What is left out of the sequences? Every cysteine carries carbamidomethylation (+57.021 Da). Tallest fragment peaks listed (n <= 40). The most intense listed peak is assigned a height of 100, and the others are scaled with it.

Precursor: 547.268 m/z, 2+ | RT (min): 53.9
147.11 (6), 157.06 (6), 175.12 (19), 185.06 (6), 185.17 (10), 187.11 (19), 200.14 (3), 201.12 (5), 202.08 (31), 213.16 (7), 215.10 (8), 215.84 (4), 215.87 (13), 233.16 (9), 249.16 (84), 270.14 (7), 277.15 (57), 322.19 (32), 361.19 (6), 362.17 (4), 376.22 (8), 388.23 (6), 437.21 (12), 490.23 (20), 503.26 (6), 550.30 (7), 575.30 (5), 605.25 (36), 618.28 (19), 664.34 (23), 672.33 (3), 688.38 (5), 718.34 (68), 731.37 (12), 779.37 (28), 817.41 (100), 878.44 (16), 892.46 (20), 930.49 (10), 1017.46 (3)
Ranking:
#1 SNLDNIDFR, probability 99%
Molecular formula: C46H72N14O17; Intensity explained: 24%; Bond coverage: 7 of 8; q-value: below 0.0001; Neutral mass: 1092.521 Da
Peaks accounted for:
- 175.12: y1
- 185.06: b2-17
- 202.08: b2
- 322.19: y2
- 437.21: y3
- 550.30: y4
- 664.34: y5
- 779.37: y6
- 892.46: y7

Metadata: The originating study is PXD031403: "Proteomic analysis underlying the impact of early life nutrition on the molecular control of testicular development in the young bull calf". Sample source (organism): Bos taurus. The protease here was trypsin. The spectra come from Q Exactive, and fragmentation was by HCD.